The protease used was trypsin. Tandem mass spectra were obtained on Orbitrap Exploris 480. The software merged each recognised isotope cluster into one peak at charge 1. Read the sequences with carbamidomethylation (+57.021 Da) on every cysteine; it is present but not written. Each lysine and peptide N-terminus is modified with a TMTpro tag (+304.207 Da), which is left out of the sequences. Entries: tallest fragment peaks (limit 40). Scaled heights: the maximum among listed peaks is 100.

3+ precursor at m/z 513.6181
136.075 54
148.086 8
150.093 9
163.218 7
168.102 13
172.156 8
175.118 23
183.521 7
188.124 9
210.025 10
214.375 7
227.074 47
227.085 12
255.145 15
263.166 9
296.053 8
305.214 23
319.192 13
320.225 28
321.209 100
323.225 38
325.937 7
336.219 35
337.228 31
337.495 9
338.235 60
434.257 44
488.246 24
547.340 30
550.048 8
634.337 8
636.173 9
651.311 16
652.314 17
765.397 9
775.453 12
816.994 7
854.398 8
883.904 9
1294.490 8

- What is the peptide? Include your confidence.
  EILDLYESPR
Estimated confidence: secure, 99%

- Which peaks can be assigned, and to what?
  136.075: Y immonium
175.118: y1
255.145: y2-NH3
305.214: intact tag
434.257: b1
488.246: y4
547.340: b2
651.311: y5
775.453: b4